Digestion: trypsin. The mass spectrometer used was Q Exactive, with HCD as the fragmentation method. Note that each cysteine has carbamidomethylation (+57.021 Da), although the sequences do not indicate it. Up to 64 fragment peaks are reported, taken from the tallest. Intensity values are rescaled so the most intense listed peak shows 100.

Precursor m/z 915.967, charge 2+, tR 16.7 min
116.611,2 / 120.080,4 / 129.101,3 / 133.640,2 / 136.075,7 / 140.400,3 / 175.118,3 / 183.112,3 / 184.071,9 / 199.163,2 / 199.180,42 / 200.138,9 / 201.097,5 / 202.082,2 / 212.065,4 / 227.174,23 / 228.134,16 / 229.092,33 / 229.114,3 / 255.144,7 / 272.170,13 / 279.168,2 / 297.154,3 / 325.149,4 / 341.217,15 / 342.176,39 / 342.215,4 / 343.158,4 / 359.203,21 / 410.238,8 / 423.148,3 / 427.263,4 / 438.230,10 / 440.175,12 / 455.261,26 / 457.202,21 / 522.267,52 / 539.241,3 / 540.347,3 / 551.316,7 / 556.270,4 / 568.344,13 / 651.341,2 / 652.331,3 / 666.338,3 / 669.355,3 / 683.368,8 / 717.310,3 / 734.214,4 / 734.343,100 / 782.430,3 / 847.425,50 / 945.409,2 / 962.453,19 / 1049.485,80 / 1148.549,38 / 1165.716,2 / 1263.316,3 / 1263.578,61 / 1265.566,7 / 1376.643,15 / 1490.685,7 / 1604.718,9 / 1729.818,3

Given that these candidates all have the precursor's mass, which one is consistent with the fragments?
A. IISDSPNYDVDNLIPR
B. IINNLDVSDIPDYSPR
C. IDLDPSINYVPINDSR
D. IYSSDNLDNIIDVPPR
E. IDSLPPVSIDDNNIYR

Option B: IINNLDVSDIPDYSPR. b and y ion matches: 3 for A, 16 for B, 1 for C, 2 for D and 1 for E.

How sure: confident
Fragment matches: 136.075 -> imm. Y, 175.118 -> y1, 199.180 -> a2, 200.138 -> int(IN-CO), 201.097 -> int(NN-CO), 227.174 -> b2, 228.134 -> int(IN), 229.092 -> int(NN), 255.144 -> y2-NH3, 272.170 -> y2, 341.217 -> b3, 342.176 -> y3-NH3, 343.158 -> int(NLD), 359.203 -> y3, 427.263 -> a4, 438.230 -> b4-NH3, 455.261 -> b4, 457.202 -> int(NNLD), 522.267 -> y4, 540.347 -> a5, 551.316 -> b5-NH3, 568.344 -> b5, 666.338 -> b6-NH3, 683.368 -> b6, 717.310 -> y6-NH3, 734.343 -> y6, 782.430 -> b7, 847.425 -> y7, 962.453 -> y8, 1049.485 -> y9, 1148.549 -> y10, 1263.578 -> y11